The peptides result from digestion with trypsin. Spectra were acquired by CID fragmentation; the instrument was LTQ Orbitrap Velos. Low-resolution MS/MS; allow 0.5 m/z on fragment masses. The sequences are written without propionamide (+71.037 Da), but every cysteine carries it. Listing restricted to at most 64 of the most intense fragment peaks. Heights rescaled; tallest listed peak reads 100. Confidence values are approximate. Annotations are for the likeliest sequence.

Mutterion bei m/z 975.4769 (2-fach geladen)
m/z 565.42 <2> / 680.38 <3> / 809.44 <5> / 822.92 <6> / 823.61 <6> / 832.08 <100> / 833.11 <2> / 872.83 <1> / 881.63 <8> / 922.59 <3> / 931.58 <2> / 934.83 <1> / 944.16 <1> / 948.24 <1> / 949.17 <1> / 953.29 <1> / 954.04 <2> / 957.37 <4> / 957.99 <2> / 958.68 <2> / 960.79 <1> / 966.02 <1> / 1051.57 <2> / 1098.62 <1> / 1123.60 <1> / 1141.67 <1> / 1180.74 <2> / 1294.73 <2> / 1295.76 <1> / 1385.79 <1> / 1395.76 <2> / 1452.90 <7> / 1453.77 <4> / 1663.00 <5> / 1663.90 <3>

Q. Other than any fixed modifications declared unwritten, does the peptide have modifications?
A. No reportable modification.

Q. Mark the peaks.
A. y4 (565.42), y5 +D (680.38), y6 +E (809.44), y7 +I (922.59), y11 (1395.76), y12 +G (1452.90), y14 +PI (1663.00), y14^2 (832.08), b11 (1141.67), b13 +ED (1385.79), y14-H2O^2 (822.92), y15^2 or b9-H2O (881.63), y12+i (1453.77), y14+i (1663.90)

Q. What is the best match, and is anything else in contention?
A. STVPIGTNEEIEDYINR
Confidence: confident

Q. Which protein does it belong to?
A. UDP-glucose 6-dehydrogenase (rkpK, Q183L0), residues 121 to 137.